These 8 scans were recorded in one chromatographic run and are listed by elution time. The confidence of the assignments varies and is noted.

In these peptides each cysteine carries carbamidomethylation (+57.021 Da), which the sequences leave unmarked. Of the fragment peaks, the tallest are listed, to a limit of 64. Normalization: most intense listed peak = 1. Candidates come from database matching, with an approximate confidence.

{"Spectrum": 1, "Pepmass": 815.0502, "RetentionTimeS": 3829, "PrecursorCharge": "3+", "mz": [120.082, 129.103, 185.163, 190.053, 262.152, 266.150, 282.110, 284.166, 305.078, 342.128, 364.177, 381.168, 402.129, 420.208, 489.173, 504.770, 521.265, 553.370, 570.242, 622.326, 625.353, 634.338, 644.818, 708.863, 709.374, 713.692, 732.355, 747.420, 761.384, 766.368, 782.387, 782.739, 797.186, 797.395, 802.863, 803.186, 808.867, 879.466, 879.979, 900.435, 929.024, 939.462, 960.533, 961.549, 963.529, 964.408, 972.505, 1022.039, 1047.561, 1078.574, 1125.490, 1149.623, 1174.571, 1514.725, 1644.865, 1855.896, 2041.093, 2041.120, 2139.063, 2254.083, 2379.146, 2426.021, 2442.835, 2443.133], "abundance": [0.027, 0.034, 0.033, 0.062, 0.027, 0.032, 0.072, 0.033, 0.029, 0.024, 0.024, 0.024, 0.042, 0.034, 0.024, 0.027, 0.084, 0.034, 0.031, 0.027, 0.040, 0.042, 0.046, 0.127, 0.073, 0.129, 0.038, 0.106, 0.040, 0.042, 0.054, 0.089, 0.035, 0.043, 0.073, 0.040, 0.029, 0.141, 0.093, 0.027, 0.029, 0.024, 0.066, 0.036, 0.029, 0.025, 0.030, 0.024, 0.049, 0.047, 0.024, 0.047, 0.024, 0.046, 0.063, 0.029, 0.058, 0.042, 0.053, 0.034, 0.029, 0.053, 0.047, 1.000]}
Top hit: [Acetyl]-M[Oxidation]DPSVLLDKPNS[Phospho]TRENVFSR
Certainty: 0.80
Other contenders: [Acetyl]-M[Oxidation]DPSVLLDKPNST[Phospho]RENVFSR (0.15)
Explained peaks under the best match:
120.082 F immonium
190.053 b(1)
262.152 y(2)
305.078 b(2)
402.129 b(3)
489.173 b(4)
504.770 y(8)^2
622.326 y(5)
625.353 int. PSVLLD
644.818 y(11)-H3PO4^2
708.863 y(12)-H3PO4^2
713.692 y(18)^3
782.387 precursor-H3PO4^3
879.466 y(15)-H3PO4^2
972.505 y(17)-H3PO4^2
1078.574 y(19)-H3PO4^2
1514.725 y(12)
1644.865 y(14)-H3PO4
1855.896 y(15)
2041.093 y(18)-H3PO4
2139.063 y(18)
2254.083 y(19)
2443.133 precursor

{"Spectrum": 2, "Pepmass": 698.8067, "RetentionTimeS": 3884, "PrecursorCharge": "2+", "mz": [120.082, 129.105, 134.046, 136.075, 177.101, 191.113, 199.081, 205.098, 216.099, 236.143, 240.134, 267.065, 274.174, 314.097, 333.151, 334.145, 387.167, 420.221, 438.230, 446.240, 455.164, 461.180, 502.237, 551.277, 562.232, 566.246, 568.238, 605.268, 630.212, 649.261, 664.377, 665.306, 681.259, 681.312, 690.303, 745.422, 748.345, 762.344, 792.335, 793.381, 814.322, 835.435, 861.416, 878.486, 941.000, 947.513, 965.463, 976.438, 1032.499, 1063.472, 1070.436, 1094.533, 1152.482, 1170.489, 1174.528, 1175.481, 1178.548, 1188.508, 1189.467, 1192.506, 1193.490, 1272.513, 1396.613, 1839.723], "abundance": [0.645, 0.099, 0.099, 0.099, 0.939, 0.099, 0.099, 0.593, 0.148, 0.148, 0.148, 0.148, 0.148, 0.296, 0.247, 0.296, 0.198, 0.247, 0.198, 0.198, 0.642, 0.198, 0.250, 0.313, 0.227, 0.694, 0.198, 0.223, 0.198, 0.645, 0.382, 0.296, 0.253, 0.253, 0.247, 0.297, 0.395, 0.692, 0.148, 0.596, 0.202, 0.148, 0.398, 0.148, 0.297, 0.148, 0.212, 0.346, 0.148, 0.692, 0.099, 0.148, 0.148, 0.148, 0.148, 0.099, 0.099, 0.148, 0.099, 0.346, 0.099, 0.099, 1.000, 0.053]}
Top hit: GFESDVLSTS[Phospho]FK
Certainty: 0.95
Other contenders: none
Mods: phosphorylation on S10; Order not fixed by the main ion series: G1-F2, S10-K12
Explained peaks:
120.082 F immonium
177.101 a(2)
205.098 b(2)
334.145 b(3)
461.180 y(3)
551.277 y(5)-H3PO4
562.232 y(4)
649.261 y(5)
664.377 y(6)-H3PO4
690.303 precursor-NH3^2
748.345 b(7)
762.344 y(6)
861.416 y(7)
976.438 y(8)
1063.472 y(9)
1094.533 y(10)-H3PO4
1175.481 y(10)-NH3
1192.506 y(10)
1396.613 precursor

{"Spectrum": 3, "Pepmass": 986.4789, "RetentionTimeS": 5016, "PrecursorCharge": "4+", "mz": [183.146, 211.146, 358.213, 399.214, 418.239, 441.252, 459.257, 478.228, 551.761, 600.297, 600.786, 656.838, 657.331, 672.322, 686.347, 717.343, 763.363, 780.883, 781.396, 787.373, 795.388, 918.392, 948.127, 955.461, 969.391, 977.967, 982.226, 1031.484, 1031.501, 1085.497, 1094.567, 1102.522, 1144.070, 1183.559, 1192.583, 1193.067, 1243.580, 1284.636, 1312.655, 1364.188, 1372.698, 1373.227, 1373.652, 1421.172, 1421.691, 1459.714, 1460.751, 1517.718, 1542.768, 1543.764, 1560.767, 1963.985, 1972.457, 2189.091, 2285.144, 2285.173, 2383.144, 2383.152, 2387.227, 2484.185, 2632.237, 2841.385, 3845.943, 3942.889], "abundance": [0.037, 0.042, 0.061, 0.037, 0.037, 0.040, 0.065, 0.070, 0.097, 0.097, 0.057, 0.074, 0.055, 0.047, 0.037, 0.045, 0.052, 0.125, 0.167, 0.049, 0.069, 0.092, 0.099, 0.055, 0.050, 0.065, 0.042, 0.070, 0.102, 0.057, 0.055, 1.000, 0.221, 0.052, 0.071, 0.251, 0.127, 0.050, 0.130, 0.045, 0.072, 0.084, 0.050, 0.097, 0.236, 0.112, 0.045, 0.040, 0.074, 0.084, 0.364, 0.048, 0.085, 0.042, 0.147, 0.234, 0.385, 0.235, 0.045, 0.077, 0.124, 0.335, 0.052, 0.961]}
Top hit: FPGRDEESLAPIFTPPQSVTRPSPPGNGGIAGS[Phospho]FHSR
Certainty: 0.75
Other contenders: FPGRDEESLAPIFTPPQSVTRPSPPGNGGIAGSFHS[Phospho]R (0.15)
Explained peaks under the best match:
211.146 int. PI
358.213 int. PIF
399.214 y(3)
459.257 int. PIFT
551.761 b(10)^2
600.297 b(11)^2
656.838 b(12)^2
672.322 y(6)-H3PO4
780.883 b(14)^2
918.392 b(8)
982.226 precursor-NH3^4
1031.484 b(9)
1085.497 b(10)-NH3
1094.567 y(22)-H3PO4^2
1102.522 b(10)
1183.559 y(23)-NH3^2
1312.655 b(12)
1372.698 b(26)-NH3^2
1421.172 y(27)^2
1459.714 b(13)
1542.768 b(14)-H2O
1543.764 b(14)-NH3
1560.767 b(14)
2285.144 y(23)-H3PO4
2383.144 y(23)
2484.185 y(24)
2841.385 y(27)
3942.889 precursor

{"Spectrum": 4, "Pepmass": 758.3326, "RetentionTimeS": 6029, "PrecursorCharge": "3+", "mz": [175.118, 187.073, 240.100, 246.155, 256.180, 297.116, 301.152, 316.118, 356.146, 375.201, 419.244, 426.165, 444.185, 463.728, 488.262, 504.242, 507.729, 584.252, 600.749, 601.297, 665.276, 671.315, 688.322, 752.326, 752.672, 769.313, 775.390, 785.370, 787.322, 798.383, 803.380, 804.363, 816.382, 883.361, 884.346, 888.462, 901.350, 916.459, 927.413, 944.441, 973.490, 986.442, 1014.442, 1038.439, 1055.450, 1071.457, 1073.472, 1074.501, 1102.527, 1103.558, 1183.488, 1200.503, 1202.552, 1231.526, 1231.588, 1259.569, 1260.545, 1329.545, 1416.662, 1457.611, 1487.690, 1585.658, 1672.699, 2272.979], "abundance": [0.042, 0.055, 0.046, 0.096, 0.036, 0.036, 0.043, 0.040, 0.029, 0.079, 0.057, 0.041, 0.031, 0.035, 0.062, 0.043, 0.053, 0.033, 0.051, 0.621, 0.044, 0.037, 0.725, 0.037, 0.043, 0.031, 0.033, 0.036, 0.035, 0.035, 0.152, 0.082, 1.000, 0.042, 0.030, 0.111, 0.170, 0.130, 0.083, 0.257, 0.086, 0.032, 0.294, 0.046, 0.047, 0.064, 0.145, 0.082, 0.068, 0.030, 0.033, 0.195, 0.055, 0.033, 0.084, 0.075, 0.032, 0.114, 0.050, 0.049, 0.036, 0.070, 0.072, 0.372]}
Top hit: RVYS[Phospho]NSNLGEEQGASPEEAR
Certainty: 0.90
Other contenders: RVYSNS[Phospho]NLGEEQGASPEEAR (0.10)
Mods: phosphorylation on S4; Order not fixed by the main ion series: R1-V2, S4-S6, G13-A14
Explained peaks under the best match:
175.118 y(1)
187.073 int. GE
246.155 y(2)
256.180 b(2)
301.152 y(5)^2
356.146 int. PEE
375.201 y(3)
419.244 b(3)
463.728 y(9)-H2O^2
488.262 b(4)-H3PO4
504.242 y(4)
507.729 b(8)^2
600.749 b(10)^2
601.297 y(5)
665.276 b(11)^2
688.322 y(6)
752.326 precursor-H2O^3
752.672 precursor-NH3^3
769.313 b(6)-H2O
787.322 b(6)
798.383 y(8)-H2O
803.380 b(7)-H3PO4
816.382 y(8)
883.361 b(7)-H2O
884.346 b(7)-NH3
901.350 b(7)
916.459 b(8)-H3PO4
927.413 y(9)-NH3
944.441 y(9)
973.490 b(9)-H3PO4
986.442 a(8)
1014.442 b(8)
1071.457 b(9)
1073.472 y(10)
1102.527 b(10)-H3PO4
1183.488 b(10)-NH3
1200.503 b(10)
1202.552 y(11)
1231.588 b(11)-H3PO4
1259.569 y(12)
1329.545 b(11)
1416.662 b(13)-H3PO4
1457.611 b(12)
1487.690 b(14)-H3PO4
1585.658 b(14)
1672.699 b(15)
2272.979 precursor

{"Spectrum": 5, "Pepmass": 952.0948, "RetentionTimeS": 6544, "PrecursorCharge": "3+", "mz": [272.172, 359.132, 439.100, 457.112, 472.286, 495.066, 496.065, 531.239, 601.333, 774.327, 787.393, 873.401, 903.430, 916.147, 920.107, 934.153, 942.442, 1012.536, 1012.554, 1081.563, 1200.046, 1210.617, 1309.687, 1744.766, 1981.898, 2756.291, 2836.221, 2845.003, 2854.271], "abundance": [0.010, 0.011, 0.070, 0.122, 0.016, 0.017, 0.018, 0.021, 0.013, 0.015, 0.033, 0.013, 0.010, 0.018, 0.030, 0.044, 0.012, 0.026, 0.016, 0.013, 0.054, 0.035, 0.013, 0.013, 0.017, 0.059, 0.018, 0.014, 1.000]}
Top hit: KSEADNEVNETTEVES[Phospho]PKGEEISPR
Certainty: 0.90
Other contenders: none
Mods: phosphorylation on S16; Order not fixed by the main ion series: K1-D5, N6-E7, N9-S16, P17-K18, G19-E20, I22-S23, P24-R25
Explained peaks:
272.172 y(2)
472.286 y(4)
531.239 b(5)
601.333 y(5)
774.327 b(7)
787.393 y(7)
873.401 b(8)
942.442 y(17)-H3PO4^2
1012.536 y(9)
1081.563 y(10)-H3PO4
1210.617 y(11)-H3PO4
1309.687 y(12)-H3PO4
1744.766 b(16)-H3PO4
1981.898 y(17)
2854.271 precursor

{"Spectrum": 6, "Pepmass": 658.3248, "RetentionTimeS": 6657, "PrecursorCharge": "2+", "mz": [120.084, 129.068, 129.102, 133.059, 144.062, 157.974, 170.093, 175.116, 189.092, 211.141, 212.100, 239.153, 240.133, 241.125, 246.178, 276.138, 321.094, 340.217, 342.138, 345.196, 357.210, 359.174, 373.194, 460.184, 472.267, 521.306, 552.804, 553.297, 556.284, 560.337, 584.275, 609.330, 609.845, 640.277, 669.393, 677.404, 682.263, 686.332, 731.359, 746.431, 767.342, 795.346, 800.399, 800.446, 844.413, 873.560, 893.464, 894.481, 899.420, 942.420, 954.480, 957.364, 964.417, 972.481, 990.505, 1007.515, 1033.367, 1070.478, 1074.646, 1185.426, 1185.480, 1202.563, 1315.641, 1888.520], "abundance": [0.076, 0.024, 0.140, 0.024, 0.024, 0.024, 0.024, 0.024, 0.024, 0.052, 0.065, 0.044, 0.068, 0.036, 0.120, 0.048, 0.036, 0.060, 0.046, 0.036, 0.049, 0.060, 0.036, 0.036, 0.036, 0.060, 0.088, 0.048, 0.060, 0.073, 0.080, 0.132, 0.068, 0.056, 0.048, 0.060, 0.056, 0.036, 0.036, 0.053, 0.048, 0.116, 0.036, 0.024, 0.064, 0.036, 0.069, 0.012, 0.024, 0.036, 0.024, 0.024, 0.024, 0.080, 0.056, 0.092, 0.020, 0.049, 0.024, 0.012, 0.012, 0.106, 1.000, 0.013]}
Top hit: IPNFS[Phospho]GVFQKV
Certainty: 0.99
Other contenders: none
Mods: phosphorylation on S5; Order not fixed by the main ion series: N3-F4, G6-V7, K10-V11
Explained peaks:
120.084 F immonium
211.141 b(2)
246.178 y(2)
357.210 y(3)-NH3
359.174 int. PNF
521.306 y(4)
552.804 y(10)-H3PO4^2
609.330 precursor-H3PO4^2
677.404 y(6)
682.263 int. PNFS[Phospho]GV
746.431 y(7)-H3PO4
795.346 b(7)
844.413 y(7)
942.420 b(8)
972.481 b(9)-H3PO4
1007.515 y(9)-H3PO4
1070.478 b(9)
1202.563 y(10)
1315.641 precursor

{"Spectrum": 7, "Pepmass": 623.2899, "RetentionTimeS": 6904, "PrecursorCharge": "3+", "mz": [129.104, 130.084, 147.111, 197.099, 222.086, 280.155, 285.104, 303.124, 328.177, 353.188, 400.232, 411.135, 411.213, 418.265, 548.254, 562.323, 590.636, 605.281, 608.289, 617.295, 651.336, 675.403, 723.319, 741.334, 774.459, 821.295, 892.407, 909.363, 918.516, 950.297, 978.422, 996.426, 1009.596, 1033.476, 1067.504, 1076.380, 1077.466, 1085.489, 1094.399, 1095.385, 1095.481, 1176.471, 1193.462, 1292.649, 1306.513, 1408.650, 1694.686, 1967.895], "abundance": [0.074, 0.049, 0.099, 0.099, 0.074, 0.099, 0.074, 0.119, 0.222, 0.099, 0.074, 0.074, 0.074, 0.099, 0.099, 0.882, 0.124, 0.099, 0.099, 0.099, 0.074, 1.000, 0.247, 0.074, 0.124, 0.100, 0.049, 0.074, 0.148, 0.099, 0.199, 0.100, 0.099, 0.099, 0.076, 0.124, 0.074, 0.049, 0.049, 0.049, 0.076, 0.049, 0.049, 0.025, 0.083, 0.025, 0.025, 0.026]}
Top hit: GRNPS[Phospho]GGDEGSVLGSGTLK
Certainty: 0.99
Other contenders: none
Mods: phosphorylation on S5; Order not fixed by the main ion series: G1-N3, P4-D8, G10-S11, G14-S15, G16-L18
Explained peaks:
129.104 y(1)-H2O
130.084 y(1)-NH3
147.111 y(1)
328.177 b(3)
418.265 y(4)
548.254 b(12)-H3PO4^2
562.323 y(6)
590.636 precursor-H3PO4^3
608.289 b(7)-H3PO4
617.295 precursor-H2O^3
675.403 y(7)
723.319 b(8)-H3PO4
774.459 y(8)
821.295 b(8)
909.363 b(10)-H3PO4
918.516 y(10)
996.426 b(11)-H3PO4
1076.380 b(11)-H2O
1094.399 b(11)
1095.481 b(12)-H3PO4
1193.462 b(12)

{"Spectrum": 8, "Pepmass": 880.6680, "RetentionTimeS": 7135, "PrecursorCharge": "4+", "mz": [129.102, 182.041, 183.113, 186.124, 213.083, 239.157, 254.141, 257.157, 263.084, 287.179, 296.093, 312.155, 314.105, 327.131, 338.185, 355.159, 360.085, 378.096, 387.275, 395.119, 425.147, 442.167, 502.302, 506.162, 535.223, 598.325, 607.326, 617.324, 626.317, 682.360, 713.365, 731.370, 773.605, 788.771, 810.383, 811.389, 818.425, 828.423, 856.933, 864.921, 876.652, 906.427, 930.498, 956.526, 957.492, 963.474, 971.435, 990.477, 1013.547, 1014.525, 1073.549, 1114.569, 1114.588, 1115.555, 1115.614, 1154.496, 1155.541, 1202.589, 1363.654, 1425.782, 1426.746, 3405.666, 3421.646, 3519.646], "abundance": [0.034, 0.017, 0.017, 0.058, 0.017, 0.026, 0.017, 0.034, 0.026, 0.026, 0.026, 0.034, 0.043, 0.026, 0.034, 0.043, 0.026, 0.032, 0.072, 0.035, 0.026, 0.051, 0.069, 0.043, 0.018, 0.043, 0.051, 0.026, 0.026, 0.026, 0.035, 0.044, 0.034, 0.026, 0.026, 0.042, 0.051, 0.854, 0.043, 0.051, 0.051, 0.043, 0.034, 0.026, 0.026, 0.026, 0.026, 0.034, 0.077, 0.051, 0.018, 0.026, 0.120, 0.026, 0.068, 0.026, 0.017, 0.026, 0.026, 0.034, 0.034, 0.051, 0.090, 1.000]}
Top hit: DM[Oxidation]DQKPLGS[Phospho]PKRENVDSTPDVTGKPNDDLVR
Certainty: 0.80
Other contenders: none
Explained peaks:
257.157 y(2)-NH3
312.155 int. PDV
327.131 int. PND
360.085 b(3)-H2O
378.096 b(3)
387.275 y(3)
502.302 y(4)
506.162 b(4)
598.325 y(11)-H2O^2
607.326 y(11)^2
617.324 y(5)
713.365 y(13)^2
731.370 y(6)
811.389 y(7)-NH3
828.423 y(7)
864.921 y(16)^2
956.526 y(8)
1013.547 y(9)
1114.588 y(10)
3519.646 precursor

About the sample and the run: Conditions of this sample: organism: Physcomitrella patens. The proteins were cleaved with trypsin. Acquisition instrument: TripleTOF 5600.